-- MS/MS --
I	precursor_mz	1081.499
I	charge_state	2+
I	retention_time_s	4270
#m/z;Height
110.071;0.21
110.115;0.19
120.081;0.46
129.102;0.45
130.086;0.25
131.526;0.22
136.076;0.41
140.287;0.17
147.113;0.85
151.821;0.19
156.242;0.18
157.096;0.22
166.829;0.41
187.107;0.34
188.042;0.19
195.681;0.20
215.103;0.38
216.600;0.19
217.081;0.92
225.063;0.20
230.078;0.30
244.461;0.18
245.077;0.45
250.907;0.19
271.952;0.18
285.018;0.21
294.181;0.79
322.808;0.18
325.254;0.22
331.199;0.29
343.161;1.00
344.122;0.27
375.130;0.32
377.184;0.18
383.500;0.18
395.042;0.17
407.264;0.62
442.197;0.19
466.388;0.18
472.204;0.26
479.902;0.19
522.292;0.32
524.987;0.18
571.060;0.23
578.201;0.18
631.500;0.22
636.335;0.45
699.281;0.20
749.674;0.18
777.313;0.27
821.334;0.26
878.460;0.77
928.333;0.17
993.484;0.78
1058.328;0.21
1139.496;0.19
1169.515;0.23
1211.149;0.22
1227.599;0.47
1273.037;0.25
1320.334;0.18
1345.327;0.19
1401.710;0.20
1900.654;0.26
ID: VDTDGNGYISFN(deam)ELNDLFK, near certain
Modifications: deamidation on N12 | Monoisotopic mass: 2160.9851 Da | Backbone bonds with an ion: 9 of 18 | From protein: Plastin-2 (LCP1, P13796) | Location: 21-39 | Species: Homo sapiens | Measured neutral mass: 2160.983 Da
Assigned peaks: 147.11 -> y_1 | 294.18 -> y_2 | 407.26 -> y_3 | 522.29 -> y_4 | 636.34 -> y_5 | 878.46 -> y_7 | 993.48 -> y_8 | 1227.60 -> y_10 | 215.10 -> b_2 | 1169.52 -> b_11 | 129.10 -> y_1-H2O | 130.09 -> y_1-NH3 | 187.11 -> a_2 | 343.16 -> internal LND | 344.12 -> internal DGNG | 472.20 -> internal N(deam)ELN | 120.08 -> immonium F | 136.08 -> immonium Y

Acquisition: Sample organism: Homo sapiens. Digestion: trypsin. Fragmentation technique: HCD.